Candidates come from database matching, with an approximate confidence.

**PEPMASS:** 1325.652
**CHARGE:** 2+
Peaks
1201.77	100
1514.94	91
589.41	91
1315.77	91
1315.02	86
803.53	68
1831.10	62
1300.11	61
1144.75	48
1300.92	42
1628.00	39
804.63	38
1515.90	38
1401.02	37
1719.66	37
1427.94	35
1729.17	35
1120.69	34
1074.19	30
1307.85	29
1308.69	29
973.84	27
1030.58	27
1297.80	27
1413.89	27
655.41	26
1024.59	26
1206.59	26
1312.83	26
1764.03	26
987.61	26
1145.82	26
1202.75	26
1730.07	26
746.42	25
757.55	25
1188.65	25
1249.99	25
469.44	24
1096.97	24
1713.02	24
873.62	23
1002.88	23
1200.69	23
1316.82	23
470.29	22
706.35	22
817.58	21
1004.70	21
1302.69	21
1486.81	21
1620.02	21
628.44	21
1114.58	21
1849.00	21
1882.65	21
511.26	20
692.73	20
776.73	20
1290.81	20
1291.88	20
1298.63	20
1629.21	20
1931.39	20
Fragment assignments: {"589.41": "y6", "803.53": "y8 +TI", "1030.58": "y10 +NI", "1144.75": "y11 +N", "1201.77": "y12 +G", "1315.02": "y13 +L", "1427.94": "y14 +I", "1514.94": "y15 +S", "1628.00": "y16 +L", "1729.17": "y17 +T", "1297.80": "y13-NH3", "628.44": "b7-H2O", "804.63": "y8 isotope", "1145.82": "y11 isotope", "1202.75": "y12 isotope", "1298.63": "y13-NH3 isotope", "1515.90": "y15 isotope", "1730.07": "y17 isotope"}
Candidates, best first:
- ESGDGTVFETLSILGNNITIGGADNR, strong, 90%
Mods: none
Chemical formula: C111H180N32O43
Monoisotopic mass: 2649.2882 Da
Share of listed intensity explained: 40%
Backbone bonds with an ion: 10 of 25
Neutral mass: 2649.289 Da

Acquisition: The study's record names Bathymodiolus thermophilus and Bathymodiolus azoricus. Experimental condition: material: gill tissue. The digestion used trypsin. The fragment scans are low resolution (about ±0.5 m/z).